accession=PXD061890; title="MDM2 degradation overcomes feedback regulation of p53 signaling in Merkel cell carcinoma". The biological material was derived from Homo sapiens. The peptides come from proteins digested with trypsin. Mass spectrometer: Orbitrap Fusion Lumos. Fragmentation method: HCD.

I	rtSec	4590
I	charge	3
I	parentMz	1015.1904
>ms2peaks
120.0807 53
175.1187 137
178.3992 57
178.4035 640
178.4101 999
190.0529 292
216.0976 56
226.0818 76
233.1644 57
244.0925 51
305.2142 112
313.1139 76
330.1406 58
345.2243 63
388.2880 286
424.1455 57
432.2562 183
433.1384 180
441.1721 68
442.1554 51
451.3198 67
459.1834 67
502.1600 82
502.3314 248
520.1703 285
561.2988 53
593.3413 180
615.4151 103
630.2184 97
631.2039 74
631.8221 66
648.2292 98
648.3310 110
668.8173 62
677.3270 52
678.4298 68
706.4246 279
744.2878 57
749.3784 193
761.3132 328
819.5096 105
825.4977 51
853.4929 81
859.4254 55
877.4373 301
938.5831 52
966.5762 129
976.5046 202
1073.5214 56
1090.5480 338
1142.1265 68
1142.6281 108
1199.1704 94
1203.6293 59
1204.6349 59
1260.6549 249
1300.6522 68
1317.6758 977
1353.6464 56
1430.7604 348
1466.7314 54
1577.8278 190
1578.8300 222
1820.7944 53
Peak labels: y1 (175.1187) | y3 (345.2243) | y4 (432.2562) | y5 (561.2988) | y6 (648.3310) | y7 (749.3784) | y8 (877.4373) | y9 (976.5046) | y10 (1090.5480) | y11 (1203.6293) | y12 (1260.6549) | y13 (1317.6758) | y14 (1430.7604) | y15 (1577.8278) | y18^2 (1142.1265) | b1 (190.0529) | b3 (433.1384) | b4 (520.1703) | b5 (648.2292) | b6 (761.3132) | b8 (1353.6464) | b8^2 (677.3270) | b9 (1466.7314) | y8-18 (859.4254) | y10-17 (1073.5214) | y13-17 (1300.6522) | b4-18 (502.1600) | b5-18 (630.2184) | b5-17 (631.2039) | b6-17 (744.2878) | b8-17^2 (668.8173) | int. SQ (216.0976) | int. EN-18 (226.0818) | int. EN (244.0925) | int. NSQ (330.1406) | int. ENSQ (459.1834) | int. C[+57.0215]K[+304.2071] (593.3413) | int. LC[+57.0215]K[+304.2071] (706.4246) | int. LC[+57.0215]K[+304.2071]L (819.5096) | int. C[+57.0215]K[+304.2071]LF (853.4929) | Imm-F (120.0807) | cleaved tag (305.2142) | y18^2 13C (1142.6281) | y11 13C (1204.6349) | y15 13C (1578.8300)
Likeliest peptide: [+42.0106]-M[+15.9949]ENSQLC[+57.0215]K[+304.2071]LFIGGLNVQTSESGLR
Probability correct: 99%
Modifications: acetylation on the N-terminus, oxidation on M1, carbamidomethylation on C7 and a TMTpro tag on K8; Backbone bonds with an ion: 20 of 23; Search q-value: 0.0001; Protein match: Heterogeneous nuclear ribonucleoprotein A0 (HNRNPA0, Q13151); Organism: Homo sapiens